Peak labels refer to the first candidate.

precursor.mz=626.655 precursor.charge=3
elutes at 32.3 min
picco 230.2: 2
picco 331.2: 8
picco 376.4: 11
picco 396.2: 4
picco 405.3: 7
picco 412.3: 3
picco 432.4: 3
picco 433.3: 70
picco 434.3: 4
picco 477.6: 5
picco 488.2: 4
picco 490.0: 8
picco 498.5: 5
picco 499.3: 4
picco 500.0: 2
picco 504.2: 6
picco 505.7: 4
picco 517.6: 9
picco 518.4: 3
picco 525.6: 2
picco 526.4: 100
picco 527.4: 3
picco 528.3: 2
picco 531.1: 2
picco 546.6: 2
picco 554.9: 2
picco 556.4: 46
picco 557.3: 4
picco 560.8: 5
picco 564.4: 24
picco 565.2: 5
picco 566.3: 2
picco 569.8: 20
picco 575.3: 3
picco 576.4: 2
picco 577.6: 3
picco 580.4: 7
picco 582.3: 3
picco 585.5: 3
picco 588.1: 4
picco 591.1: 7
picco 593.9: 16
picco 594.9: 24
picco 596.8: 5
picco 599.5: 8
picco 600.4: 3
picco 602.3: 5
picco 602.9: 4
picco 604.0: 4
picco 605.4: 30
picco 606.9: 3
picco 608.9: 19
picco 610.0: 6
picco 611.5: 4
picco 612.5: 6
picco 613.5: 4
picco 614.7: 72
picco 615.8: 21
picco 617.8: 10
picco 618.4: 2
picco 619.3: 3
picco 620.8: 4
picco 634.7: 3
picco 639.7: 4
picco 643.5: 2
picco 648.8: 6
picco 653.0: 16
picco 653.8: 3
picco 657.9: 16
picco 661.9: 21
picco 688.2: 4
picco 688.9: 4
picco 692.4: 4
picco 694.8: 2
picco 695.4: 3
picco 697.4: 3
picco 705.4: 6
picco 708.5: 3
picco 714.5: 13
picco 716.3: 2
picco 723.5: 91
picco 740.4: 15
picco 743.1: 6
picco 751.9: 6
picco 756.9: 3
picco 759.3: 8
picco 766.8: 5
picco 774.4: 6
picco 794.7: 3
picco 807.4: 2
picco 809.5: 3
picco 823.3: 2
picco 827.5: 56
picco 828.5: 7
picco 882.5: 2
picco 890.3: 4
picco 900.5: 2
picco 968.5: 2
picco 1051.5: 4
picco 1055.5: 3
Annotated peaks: 526.4 (y7^2+); 723.5 (b11^2+); 433.3 (y2); 827.5 (b6); 556.4 (b3); 564.4 (y3); 661.9 (y10^2+); 569.8 (y8^2+); 657.9 (b10^2+); 593.9 (b9^2+); 653.0 (y10-18^2+); 740.4 (b5); 714.5 (b11-18^2+); 376.4 (y1); 331.2 (b1); 828.5 (b6 M+1); 774.4 (y12^2+); 565.2 (y3 M+1); 557.3 (b3 M+1); 1051.5 (y7); 692.4 (y4); 434.3 (y2 M+1); 807.4 (y5)
Possible peptides:
1. (tmt)-TPQPSSPM(ox)DQMGK(tmt), 90%
2. (tmt)-TPQPSSPMDQM(ox)GK(tmt), 10%
The doubt is over which residue is modified.
Mods: a TMT 6/10/11-plex tag on the N-terminus, oxidation on M8 and a TMT 6/10/11-plex tag on K13 | Bond coverage: 9 of 12 | Observed mass: 1876.943 Da | Order taken from the database: P2-Q3, P4-S5, P7-M8

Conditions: Species: Homo sapiens. Sample conditions: run type: fraction series; strain: Jurkat; material: cells; health: T-cell acute lymphoblastic leukemia cell line; time: 4 hours; tmt channels: vehicle (DMSO) x3, ALV1 1 µM, ALV2 1 µM; fraction: 10. Enzyme: trypsin. The fragmentation method was CID, and the measurements were made on Orbitrap Fusion Lumos. Fragments were measured at unit resolution, so match them within 0.5 m/z.